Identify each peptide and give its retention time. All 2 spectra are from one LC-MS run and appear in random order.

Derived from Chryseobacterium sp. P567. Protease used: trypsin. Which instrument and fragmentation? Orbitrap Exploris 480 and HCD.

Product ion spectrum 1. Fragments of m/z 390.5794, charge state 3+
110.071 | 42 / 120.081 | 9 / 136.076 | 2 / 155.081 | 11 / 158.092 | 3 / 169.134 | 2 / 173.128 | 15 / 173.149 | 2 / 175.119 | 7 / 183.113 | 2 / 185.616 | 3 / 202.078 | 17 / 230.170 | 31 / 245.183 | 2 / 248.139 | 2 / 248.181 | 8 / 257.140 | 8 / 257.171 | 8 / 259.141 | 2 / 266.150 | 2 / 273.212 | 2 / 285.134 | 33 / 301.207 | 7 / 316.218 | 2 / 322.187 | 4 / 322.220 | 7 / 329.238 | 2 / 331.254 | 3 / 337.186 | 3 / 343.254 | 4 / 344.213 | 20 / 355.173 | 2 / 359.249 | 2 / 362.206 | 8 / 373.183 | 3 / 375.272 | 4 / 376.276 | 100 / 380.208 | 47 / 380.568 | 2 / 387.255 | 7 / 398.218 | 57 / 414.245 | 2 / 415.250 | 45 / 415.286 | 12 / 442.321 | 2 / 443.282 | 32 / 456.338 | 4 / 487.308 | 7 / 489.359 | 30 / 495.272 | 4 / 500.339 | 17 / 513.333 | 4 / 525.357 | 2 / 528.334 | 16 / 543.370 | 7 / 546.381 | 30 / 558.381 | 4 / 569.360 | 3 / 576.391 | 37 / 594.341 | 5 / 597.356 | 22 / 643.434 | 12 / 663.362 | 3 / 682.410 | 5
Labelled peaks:
  376.276 y1
  489.359 y2
  245.183 y2^2
  576.391 y3
  285.134 b2
  398.218 b3
  495.272 b4
  248.139 b4^2
  594.341 b5
  359.249 y1-17
  558.381 y3-18
  380.208 b3-18
  663.362 b6-18
  257.140 a2
  110.071 immonium H
  120.081 immonium F
  230.170 cleaved tag
Putative IDs:
  HFLPVSLK[+229.1629] (99%)
RT (min): 28.4

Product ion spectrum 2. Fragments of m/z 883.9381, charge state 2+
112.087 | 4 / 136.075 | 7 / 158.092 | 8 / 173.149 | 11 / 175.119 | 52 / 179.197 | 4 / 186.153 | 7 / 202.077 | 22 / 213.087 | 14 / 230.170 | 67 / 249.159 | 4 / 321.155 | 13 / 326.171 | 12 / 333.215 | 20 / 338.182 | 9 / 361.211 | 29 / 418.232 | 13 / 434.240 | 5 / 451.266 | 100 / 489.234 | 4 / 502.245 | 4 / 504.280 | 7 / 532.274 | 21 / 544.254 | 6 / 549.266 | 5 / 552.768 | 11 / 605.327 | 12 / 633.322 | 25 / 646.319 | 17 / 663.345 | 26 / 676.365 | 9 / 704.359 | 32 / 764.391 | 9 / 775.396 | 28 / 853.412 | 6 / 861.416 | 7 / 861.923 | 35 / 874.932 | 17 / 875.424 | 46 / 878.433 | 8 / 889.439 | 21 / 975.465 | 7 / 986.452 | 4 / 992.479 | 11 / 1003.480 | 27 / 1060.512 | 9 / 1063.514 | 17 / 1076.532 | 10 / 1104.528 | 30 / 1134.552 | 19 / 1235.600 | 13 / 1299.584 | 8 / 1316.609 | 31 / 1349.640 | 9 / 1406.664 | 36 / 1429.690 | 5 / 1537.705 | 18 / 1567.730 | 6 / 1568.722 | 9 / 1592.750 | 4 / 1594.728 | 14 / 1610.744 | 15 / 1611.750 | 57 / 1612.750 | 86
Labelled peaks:
  175.119 y1
  338.182 y2
  451.266 y3
  663.345 y5
  764.391 y6
  878.433 y7
  992.479 y8
  1063.514 y9
  1134.552 y10
  1235.600 y11
  1349.640 y12
  1406.664 y13
  361.211 b1
  418.232 b2
  532.274 b3
  633.322 b4
  704.359 b5
  775.396 b6
  889.439 b7
  1003.480 b8
  1104.528 b9
  1316.609 b11
  1429.690 b12
  1592.750 b13
  158.092 y1-17
  321.155 y2-17
  434.240 y3-17
  549.266 y4-17
  646.319 y5-17
  861.416 y7-17
  986.452 b8-17
  1299.584 b11-17
  333.215 a1
  504.280 a3
  605.327 a4
  676.365 a5
  1076.532 a9
  874.932 p-18^2
  875.424 p-17^2
  213.087 int(PD)
  326.171 int(PDL)
  489.234 int(PDLY)
  112.087 immonium R-17
  136.075 immonium Y
  230.170 cleaved tag
Putative IDs:
  [+229.1629]-MGNTAANNTPDLYR (99%)
RT (min): 22.1